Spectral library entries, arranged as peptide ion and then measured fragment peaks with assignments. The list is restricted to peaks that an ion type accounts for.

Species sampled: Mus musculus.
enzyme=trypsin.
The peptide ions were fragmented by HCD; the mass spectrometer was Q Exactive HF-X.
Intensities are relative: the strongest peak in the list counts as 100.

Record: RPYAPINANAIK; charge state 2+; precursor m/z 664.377
129.102	100	y1-H2O
130.086	15	y1-NH3
147.113	36	y1
260.197	12	y2
325.187	3	internal-PIN
331.235	3	y3
406.725	10	b7^2+
442.243	12	b8^2+
499.263	8	b9^2+
534.784	18	b10^2+
812.440	11	b7
883.478	10	b8
997.523	7	b9
1040.557	8	a10
1068.556	20	b10
Conf.: 99%

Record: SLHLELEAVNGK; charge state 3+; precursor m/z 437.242
110.072	50	imm. H
129.102	100	y1-H2O
204.134	20	y2
318.177	27	y3
338.182	24	b3
417.246	15	y4
451.269	10	b4
488.282	26	y5
580.308	28	b5
822.434	4	b7
Conf.: 99%

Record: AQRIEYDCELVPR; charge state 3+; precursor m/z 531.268
136.076	100	imm. Y
175.119	29	y1
255.145	18	y2-NH3
272.171	54	y2
279.097	9	internal-YD
356.204	11	b3
371.240	41	y3
441.294	4	a4
469.288	6	b4
484.324	56	y4
598.332	37	b5
613.367	22	y5
716.376	24	y6
761.391	11	b6
831.403	12	y7
876.424	20	b7
979.424	9	b8
1108.475	11	b9
1221.556	3	b10
Conf.: 99%